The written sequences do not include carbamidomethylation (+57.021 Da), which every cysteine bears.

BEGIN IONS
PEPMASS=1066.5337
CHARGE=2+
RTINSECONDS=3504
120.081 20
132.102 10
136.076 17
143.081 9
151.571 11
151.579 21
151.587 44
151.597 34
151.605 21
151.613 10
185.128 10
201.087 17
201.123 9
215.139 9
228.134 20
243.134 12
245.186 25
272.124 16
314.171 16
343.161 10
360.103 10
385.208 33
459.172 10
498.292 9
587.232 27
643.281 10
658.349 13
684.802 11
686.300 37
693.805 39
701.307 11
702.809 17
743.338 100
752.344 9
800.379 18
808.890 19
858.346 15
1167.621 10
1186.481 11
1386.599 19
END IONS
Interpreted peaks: 132.102: y1, 245.186: y2, 228.134: b2, 343.161: b3, 587.232: b5, 686.300: b6, 858.346: b8, 498.292: y5-18, 1186.481: b12-18, 1386.599: b14-18, 272.124: VGD internal, 314.171: AEL internal, 360.103: DDE internal, 385.208: LAAE internal, 459.172: DDEV internal
Ranking:
  VQDDEVGDGTTSVTVLAAELL [90%]
Modified residues: none
Theoretical neutral mass: 2131.0532 Da
Intensity explained: 35%
Bonds covered: 7 of 20
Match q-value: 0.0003
Protein's organism: Homo sapiens
Neutral mass: 2131.053 Da
Cleavage: one end was not made by the enzyme
Residues whose order the peaks leave open: V1-Q2, D4-E5, G7-D8, G9-E19

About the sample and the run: organism=Homo sapiens. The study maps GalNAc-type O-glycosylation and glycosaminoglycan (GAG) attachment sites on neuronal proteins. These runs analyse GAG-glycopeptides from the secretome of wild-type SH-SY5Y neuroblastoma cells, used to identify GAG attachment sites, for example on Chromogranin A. Sample details: strain: SH-SY5Y; material: conditioned culture medium (secretome); genotype: wild type; medium: serum-free RPMI. Protein digestion was performed with trypsin. Acquired on Orbitrap Fusion with HCD.